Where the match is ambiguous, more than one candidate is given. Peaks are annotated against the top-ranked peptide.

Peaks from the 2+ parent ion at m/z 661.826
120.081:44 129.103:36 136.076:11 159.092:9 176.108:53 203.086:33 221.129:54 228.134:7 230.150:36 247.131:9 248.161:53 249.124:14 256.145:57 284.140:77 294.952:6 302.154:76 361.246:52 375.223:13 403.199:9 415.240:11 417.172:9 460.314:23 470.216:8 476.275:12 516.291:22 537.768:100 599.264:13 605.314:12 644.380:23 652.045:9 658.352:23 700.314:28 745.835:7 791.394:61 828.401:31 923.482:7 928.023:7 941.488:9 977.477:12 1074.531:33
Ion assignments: 247.131 [y2 +ID]; 375.223 [y3 +K]; 476.275 [y4 +T]; 605.314 [y5 +E]; 791.394 [y6 +W]; 977.477 [y7 +W]; 1074.531 [y8 +P]; 537.768 [y8(2+)]; 249.124 [b2 +FT]; 221.129 [a2]; 599.264 [internal-PWWE]; 700.314 [internal-PWWET]; 828.401 [internal-PWWETK]; 120.081 [imm. F]; 159.092 [imm. W]
Top hit: FTPWWETKID
Probability correct: 99%
Matched intensity: 40%
Bonds covered: 7 of 9
Protein's organism: Homo sapiens
Observed mass: 1321.637 Da

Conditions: The sample was prepared from Homo sapiens. These are HCD spectra.